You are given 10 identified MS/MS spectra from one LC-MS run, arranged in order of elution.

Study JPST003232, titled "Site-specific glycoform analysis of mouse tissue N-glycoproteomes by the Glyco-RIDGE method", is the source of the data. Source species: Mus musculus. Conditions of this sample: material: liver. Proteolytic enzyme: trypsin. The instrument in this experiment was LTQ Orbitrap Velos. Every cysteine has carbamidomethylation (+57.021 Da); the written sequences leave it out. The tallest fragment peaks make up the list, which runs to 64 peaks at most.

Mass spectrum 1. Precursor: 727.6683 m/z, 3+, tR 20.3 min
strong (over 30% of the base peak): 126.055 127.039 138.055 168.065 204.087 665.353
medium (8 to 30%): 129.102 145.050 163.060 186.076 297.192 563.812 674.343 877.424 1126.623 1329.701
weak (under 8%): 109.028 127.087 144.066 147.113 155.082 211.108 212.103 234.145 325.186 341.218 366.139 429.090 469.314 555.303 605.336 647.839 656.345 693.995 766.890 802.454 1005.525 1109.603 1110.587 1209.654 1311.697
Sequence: GPGIKPN[Glycan:HexNAc2Hex4]QTSK
Conf.: probable, 90%
Mods: an N-glycan of composition HexNAc2Hex4 on N7
Error: -0.5 ppm
From protein: N-acetylglucosamine-6-sulfatase (Gns, Q8BFR4)
Fragment matches: 138.055 is HexNAc fragment oxonium, 204.087 is HexNAc oxonium, 168.065 is HexNAc-2H2O oxonium, 665.353 is Y1(2+), 1329.701 is Y1, 1126.623 is Y0, 186.076 is HexNAc-H2O oxonium, 129.102 is y(1)-18, 297.192 is a(4), 674.343 is y(6), 563.812 is Y0(2+), 144.066 is HexNAc fragment oxonium, 366.139 is HexHexNAc oxonium, 325.186 is b(4), 212.103 is b(3), 766.890 is Y2(2+), 127.087 is a(2), 234.145 is y(2), 656.345 is y(6)-18, 147.113 is y(1), 155.082 is b(2), 802.454 is y(7)

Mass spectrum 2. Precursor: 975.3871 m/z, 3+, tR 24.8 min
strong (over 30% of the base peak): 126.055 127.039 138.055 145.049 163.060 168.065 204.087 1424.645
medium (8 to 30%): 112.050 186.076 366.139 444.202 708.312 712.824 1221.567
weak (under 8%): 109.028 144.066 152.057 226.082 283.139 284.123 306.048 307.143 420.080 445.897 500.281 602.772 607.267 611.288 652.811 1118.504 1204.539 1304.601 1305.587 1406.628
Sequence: ASQN[Glycan:HexNAc2Hex8]ITYHCK
Conf.: probable, 90%
Mods: an N-glycan of composition HexNAc2Hex8 on N4
Error: -0.9 ppm
Fragment matches: 138.055 is HexNAc fragment oxonium, 204.087 is HexNAc oxonium, 168.065 is HexNAc-2H2O oxonium, 1424.645 is Y1, 186.076 is HexNAc-H2O oxonium, 1221.567 is Y0, 366.139 is HexHexNAc oxonium, 444.202 is y(3), 708.312 is y(5), 712.824 is Y1(2+), 144.066 is HexNAc fragment oxonium, 307.143 is y(2), 611.288 is Y0(2+), 607.267 is y(4)

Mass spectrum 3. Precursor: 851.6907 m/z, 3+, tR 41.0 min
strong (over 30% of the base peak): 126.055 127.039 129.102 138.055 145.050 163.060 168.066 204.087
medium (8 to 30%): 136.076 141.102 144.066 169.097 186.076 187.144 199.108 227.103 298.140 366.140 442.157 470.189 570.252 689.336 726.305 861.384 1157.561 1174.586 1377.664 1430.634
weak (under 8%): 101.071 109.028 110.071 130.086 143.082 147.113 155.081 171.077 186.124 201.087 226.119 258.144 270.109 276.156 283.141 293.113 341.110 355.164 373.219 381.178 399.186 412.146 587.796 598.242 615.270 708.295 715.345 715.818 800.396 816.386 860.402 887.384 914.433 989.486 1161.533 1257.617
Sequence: GVYELTHNN[Glycan:HexNAc2Hex6]K
Conf.: probable, 90%
Mods: an N-glycan of composition HexNAc2Hex6 on N9
Error: -1.3 ppm
From protein: Probable C-mannosyltransferase DPY19L4 (Dpy19l4, A2AJQ3)
Fragment matches: 138.055 is HexNAc fragment oxonium, 204.087 is HexNAc oxonium, 168.066 is HexNAc-2H2O oxonium, 129.102 is a(2), 1377.664 is Y1, 186.076 is HexNAc-H2O oxonium, 1174.586 is Y0, 689.336 is Y1(2+), 366.140 is HexHexNAc oxonium, 136.076 is immonium Y, 144.066 is HexNAc fragment oxonium, 147.113 is y(1), 587.796 is Y0(2+), 110.071 is immonium H, 130.086 is y(1)-17, 293.113 is internal-YE, 914.433 is b(8), 800.396 is b(7)

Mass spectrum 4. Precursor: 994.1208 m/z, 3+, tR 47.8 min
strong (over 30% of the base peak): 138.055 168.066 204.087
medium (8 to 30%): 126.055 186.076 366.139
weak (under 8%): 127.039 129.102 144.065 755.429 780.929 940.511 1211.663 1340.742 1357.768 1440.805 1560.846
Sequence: KVEVEAVN[Glycan:HexNAc4Hex5]ATAVK
Conf.: probable, 90%
Mods: an N-glycan of composition HexNAc4Hex5 on N8
Error: -0.8 ppm
From protein: Receptor-type tyrosine-protein phosphatase delta (Ptprd, Q64487)
Fragment matches: 138.055 is HexNAc fragment oxonium, 204.087 is HexNAc oxonium, 168.066 is HexNAc-2H2O oxonium, 366.139 is HexHexNAc oxonium, 186.076 is HexNAc-H2O oxonium, 1560.846 is Y1, 1357.768 is Y0, 144.065 is HexNAc fragment oxonium, 129.102 is y(1)-18, 780.929 is Y1(2+), 755.429 is b(7), 1211.663 is b(12), 940.511 is b(9)

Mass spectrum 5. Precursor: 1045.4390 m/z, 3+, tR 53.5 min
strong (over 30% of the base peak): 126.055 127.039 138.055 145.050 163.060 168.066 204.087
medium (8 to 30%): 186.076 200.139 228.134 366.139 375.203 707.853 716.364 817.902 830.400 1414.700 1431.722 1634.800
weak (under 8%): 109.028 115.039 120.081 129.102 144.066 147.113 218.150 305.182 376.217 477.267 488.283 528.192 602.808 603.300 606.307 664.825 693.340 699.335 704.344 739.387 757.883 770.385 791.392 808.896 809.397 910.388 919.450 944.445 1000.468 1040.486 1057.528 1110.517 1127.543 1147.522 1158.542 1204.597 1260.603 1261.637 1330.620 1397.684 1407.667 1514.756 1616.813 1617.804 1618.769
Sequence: NLFLN[Glycan:HexNAc2Hex8]HSETASAK
Conf.: probable, 90%
Mods: an N-glycan of composition HexNAc2Hex8 on N5
Error: -0.5 ppm
From protein: Haptoglobin (Hp, Q61646)
Fragment matches: 204.087 is HexNAc oxonium, 138.055 is HexNAc fragment oxonium, 168.066 is HexNAc-2H2O oxonium, 186.076 is HexNAc-H2O oxonium, 817.902 is Y1(2+), 1634.800 is Y1, 1431.722 is Y0, 366.139 is HexHexNAc oxonium, 200.139 is a(2), 716.364 is Y0(2+), 375.203 is b(3), 228.134 is b(2), 830.400 is y(8), 144.066 is HexNAc fragment oxonium, 120.081 is immonium F, 693.340 is y(7), 305.182 is y(3), 809.397 is b(7)-17, 477.267 is y(5), 944.445 is y(9), 218.150 is y(2), 147.113 is y(1), 919.450 is Y2(2+), 739.387 is b(6), 129.102 is y(1)-18, 1057.528 is y(10), 602.808 is y(11)(2+), 376.217 is y(4), 1127.543 is b(10), 528.192 is Hex2HexNAc oxonium, 1000.468 is Y3(2+), 1110.517 is b(10)-17, 1204.597 is y(11), 488.283 is b(4), 606.307 is y(6)

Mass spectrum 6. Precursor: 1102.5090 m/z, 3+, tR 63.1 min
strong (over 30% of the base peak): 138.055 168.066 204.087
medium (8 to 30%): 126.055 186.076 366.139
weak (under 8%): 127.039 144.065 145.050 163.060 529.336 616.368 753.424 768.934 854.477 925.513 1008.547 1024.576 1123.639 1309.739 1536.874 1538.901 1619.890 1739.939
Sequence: NISVVVATHSPTLAK plus an N-glycan near 1769 Da; its composition is open
Conf.: probable, 90%
Fragment matches: 138.055 is HexNAc fragment oxonium, 204.087 is HexNAc oxonium, 168.066 is HexNAc-2H2O oxonium, 366.139 is HexHexNAc oxonium, 186.076 is HexNAc-H2O oxonium, 144.065 is HexNAc fragment oxonium, 1536.874 is Y0, 1739.939 is Y1, 753.424 is y(7), 925.513 is y(9), 854.477 is y(8), 1309.739 is y(13), 616.368 is y(6), 1024.576 is y(10), 1008.547 is b(10), 529.336 is y(5), 1123.639 is y(11), 768.934 is Y0(2+)

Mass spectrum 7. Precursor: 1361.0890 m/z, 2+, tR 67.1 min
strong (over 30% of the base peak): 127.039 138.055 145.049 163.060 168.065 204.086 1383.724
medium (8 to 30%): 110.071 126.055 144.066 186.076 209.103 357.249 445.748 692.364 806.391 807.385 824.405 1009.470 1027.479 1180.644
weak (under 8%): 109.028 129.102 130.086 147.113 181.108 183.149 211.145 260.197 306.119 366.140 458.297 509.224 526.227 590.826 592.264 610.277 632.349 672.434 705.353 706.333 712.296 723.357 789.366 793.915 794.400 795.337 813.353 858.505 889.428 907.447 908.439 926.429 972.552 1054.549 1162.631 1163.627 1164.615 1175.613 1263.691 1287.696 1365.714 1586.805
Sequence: HAN[Glycan:HexNAc2Hex7]WTLTPLK
Conf.: probable, 90%
Mods: an N-glycan of composition HexNAc2Hex7 on N3
Error: -1.9 ppm
From protein: Serum paraoxonase/arylesterase 1 (Pon1, P52430)
Fragment matches: 138.055 is HexNAc fragment oxonium, 204.086 is HexNAc oxonium, 1383.724 is Y1, 168.065 is HexNAc-2H2O oxonium, 186.076 is HexNAc-H2O oxonium, 1180.644 is Y0, 357.249 is y(3), 692.364 is Y1(2+), 110.071 is immonium H, 806.391 is b(7)-18, 824.405 is b(7), 209.103 is b(2), 807.385 is b(7)-17, 144.066 is HexNAc fragment oxonium, 147.113 is y(1), 366.140 is HexHexNAc oxonium, 458.297 is y(4), 858.505 is y(7), 672.434 is y(6), 1586.805 is Y2, 509.224 is b(4), 723.357 is b(6), 183.149 is internal-PL-28, 590.826 is Y0(2+), 181.108 is a(2), 706.333 is b(6)-17, 972.552 is y(8), 592.264 is b(5)-18, 705.353 is b(6)-18, 130.086 is y(1)-17, 211.145 is internal-PL, 610.277 is b(5), 129.102 is y(1)-18, 306.119 is b(3)-17, 260.197 is y(2)

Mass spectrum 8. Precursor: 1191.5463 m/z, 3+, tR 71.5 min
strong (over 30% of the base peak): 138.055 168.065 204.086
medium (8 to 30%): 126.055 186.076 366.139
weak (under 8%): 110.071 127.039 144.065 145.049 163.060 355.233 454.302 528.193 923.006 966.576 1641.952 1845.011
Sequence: LLQVVYLHSNNITK plus an N-glycan near 1931 Da; its composition is open
Conf.: probable, 90%
Fragment matches: 138.055 is HexNAc fragment oxonium, 204.086 is HexNAc oxonium, 168.065 is HexNAc-2H2O oxonium, 186.076 is HexNAc-H2O oxonium, 366.139 is HexHexNAc oxonium, 144.065 is HexNAc fragment oxonium, 110.071 is immonium H, 923.006 is Y1(2+), 1641.952 is Y0, 355.233 is b(3), 1845.011 is Y1, 528.193 is Hex2HexNAc oxonium, 966.576 is b(8), 454.302 is b(4)

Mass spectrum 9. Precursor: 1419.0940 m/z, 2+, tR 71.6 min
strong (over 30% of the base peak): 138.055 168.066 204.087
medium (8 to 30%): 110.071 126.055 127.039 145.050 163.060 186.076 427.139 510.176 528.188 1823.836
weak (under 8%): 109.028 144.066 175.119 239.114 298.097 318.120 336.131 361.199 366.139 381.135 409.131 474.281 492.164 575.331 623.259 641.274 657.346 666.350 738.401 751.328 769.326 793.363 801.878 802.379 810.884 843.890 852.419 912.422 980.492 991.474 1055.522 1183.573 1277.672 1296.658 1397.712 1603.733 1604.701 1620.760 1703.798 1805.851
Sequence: ECHTIQN[Glycan:HexNAc2Hex5]YTLWR
Conf.: probable, 90%
Mods: an N-glycan of composition HexNAc2Hex5 on N7
Error: -0.3 ppm
From protein: Cathepsin Z (Ctsz, Q9WUU7)
Fragment matches: 138.055 is HexNAc fragment oxonium, 204.087 is HexNAc oxonium, 168.066 is HexNAc-2H2O oxonium, 186.076 is HexNAc-H2O oxonium, 1823.836 is Y1, 110.071 is immonium H, 427.139 is b(3), 510.176 is b(4)-18, 528.188 is Hex2HexNAc oxonium, 144.066 is HexNAc fragment oxonium, 175.119 is y(1), 575.331 is y(4), 361.199 is y(2), 1620.760 is Y0, 623.259 is b(5)-18, 738.401 is y(5), 366.139 is HexHexNAc oxonium, 409.131 is b(3)-18, 474.281 is y(3), 239.114 is internal-HT, 641.274 is b(5), 769.326 is b(6), 912.422 is Y1(2+), 980.492 is y(7), 810.884 is Y0(2+), 751.328 is b(6)-18, 666.350 is y(10)(2+), 298.097 is internal-CH, 657.346 is y(10)-18(2+)

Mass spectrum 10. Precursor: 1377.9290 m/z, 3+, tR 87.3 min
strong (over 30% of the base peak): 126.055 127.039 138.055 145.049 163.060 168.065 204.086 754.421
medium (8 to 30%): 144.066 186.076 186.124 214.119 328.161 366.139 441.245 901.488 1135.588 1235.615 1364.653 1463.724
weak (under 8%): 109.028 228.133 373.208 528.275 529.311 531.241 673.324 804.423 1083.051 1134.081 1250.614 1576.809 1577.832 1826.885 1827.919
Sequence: NVNISYIVNDSFFPQRPEK with an N-glycan of composition HexNAc2Hex9 (+1864.634 Da); the site is not settled
Conf.: probable, 90%
Fragment matches: 204.086 is HexNAc oxonium, 138.055 is HexNAc fragment oxonium, 168.065 is HexNAc-2H2O oxonium, 754.421 is y(6), 186.076 is HexNAc-H2O oxonium, 1463.724 is y(12), 186.124 is a(2), 1135.588 is y(9), 366.139 is HexHexNAc oxonium, 1235.615 is Y1(2+), 214.119 is b(2), 1364.653 is y(11), 441.245 is b(4), 901.488 is y(7), 144.066 is HexNAc fragment oxonium, 328.161 is b(3), 1134.081 is Y0(2+), 1576.809 is y(13), 373.208 is y(3), 529.311 is y(4), 804.423 is b(7), 1250.614 is y(10), 228.133 is internal-NI, 673.324 is b(6)-18, 528.275 is b(5)